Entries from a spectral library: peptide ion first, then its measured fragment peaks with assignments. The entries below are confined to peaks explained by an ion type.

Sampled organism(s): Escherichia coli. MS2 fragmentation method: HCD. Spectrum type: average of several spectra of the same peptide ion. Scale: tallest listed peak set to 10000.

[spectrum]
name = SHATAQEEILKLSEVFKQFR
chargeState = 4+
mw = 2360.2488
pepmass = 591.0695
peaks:
175.119 -> 4343 y1
201.124 -> 2241 int. LS
225.099 -> 10000 b2
296.135 -> 2600 b3
577.324 -> 3735 y9(2+)
578.342 -> 4370 y4
641.368 -> 4827 y10(2+)
697.913 -> 4429 y11(2+)
754.457 -> 2496 y12(2+)
854.357 -> 3044 b8
883.497 -> 3020 y14(2+)
967.444 -> 2283 b9
1040.553 -> 4885 y8
1153.636 -> 3801 y9
Estimated confidence: 99%

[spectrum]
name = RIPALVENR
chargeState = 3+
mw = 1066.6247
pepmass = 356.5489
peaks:
86.097 -> 10000 immonium L/I
112.087 -> 735 immonium R-NH3
175.119 -> 3357 y1
270.193 -> 938 b2
289.161 -> 1274 y2
410.288 -> 914 a4
418.204 -> 1866 y3
438.282 -> 2499 b4
517.272 -> 1476 y4
523.372 -> 757 a5
551.367 -> 1293 b5
Estimated confidence: 99%

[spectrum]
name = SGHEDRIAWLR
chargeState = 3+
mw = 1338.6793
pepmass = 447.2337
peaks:
110.072 -> 6663 immonium H
159.092 -> 1505 immonium W
175.119 -> 4982 y1
399.216 -> 10000 y9(3+)
407.756 -> 2251 y6(2+)
418.223 -> 3461 y10(3+)
441.234 -> 1624 precursor-H2O(3+)
441.568 -> 1645 precursor-H2O(3+)+i
465.270 -> 2157 y7(2+)
520.787 -> 1262 y8-H2O(2+)
529.791 -> 7806 y8(2+)
598.323 -> 2964 y9(2+)
626.829 -> 1262 y10(2+)
Estimated confidence: 99%